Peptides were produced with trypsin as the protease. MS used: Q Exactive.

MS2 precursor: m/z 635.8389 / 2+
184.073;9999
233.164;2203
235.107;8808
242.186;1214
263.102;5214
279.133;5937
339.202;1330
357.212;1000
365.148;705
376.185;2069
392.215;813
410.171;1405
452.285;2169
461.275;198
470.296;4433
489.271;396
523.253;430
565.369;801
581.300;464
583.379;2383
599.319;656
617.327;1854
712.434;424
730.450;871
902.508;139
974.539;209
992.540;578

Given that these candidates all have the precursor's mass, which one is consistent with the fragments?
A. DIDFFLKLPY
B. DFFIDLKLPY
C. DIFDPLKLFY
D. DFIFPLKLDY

The answer is B. Count the b and y ions that match: 3 for A, 6 for B, 1 for C and 3 for D.

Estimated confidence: very high
What each peak is: 279.133 y2, 392.215 y3, 263.102 b2, 410.171 b3, 523.253 b4, 992.540 b8, 974.539 b8-H2O, 235.107 a2, 242.186 int LK, 357.212 int DLK, 376.185 int FID, 470.296 int IDLK, 489.271 int FIDL